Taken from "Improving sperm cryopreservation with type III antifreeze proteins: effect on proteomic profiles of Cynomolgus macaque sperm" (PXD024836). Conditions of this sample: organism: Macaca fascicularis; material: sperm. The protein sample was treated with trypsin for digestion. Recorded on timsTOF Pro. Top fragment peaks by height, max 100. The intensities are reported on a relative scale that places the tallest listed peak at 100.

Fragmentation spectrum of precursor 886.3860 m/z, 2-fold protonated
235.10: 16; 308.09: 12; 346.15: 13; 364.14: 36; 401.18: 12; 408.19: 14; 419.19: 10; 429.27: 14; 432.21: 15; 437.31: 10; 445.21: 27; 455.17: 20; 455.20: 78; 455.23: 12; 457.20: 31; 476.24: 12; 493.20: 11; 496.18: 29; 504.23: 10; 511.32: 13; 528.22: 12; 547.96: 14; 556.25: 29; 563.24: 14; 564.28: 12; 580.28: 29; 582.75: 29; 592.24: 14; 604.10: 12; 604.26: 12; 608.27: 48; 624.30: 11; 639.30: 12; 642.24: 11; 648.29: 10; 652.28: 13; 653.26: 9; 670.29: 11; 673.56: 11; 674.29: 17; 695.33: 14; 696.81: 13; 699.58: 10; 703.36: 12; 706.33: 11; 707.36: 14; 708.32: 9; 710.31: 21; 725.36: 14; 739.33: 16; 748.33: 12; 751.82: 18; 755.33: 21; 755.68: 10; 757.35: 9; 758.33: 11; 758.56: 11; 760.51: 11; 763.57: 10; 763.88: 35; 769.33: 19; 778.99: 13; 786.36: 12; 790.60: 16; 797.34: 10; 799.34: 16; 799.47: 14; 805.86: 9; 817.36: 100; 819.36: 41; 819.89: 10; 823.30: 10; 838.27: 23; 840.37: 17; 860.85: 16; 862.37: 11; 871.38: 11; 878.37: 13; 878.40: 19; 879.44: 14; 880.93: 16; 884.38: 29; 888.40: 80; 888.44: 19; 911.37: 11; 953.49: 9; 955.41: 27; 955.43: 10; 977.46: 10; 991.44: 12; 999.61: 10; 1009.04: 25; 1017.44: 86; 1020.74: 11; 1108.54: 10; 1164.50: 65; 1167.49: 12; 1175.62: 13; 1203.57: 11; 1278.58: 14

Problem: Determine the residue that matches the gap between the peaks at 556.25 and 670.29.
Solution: Spacing 114.04 -> asparagine (N), residue mass 114.04.

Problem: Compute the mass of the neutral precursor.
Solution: 1770.757 Da [(m/z − 1.00728) × 2].

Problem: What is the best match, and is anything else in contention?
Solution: {"YAEMLFEAFNTPAMH": "confident"}

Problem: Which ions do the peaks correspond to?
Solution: {"455.20": "y4", "556.25": "y5", "670.29": "y6", "817.36": "y7", "888.40": "y8", "1017.44": "y9", "1164.50": "y10", "582.75": "y10++", "639.30": "y11++", "769.33": "y13++", "364.14": "b3", "608.27": "b5", "755.33": "b6", "884.38": "b7", "955.43": "b8", "652.28": "y6-H2O", "653.26": "y6-NH3", "799.34": "y7-H2O", "871.38": "y8-NH3", "580.28": "a5", "401.18": "int. TPAM", "445.21": "int. AEML"}

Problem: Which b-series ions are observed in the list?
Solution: b3, b5, b6, b7 and b8.

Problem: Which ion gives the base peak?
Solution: The signal at m/z 817.36 is annotated y7: the last 7 residues (FNTPAMH), charge 1+.

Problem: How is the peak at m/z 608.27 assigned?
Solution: m/z: 608.27 | Ion: b5 | Description: the first 5 residues (YAEML), charge 1+

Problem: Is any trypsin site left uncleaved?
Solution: No.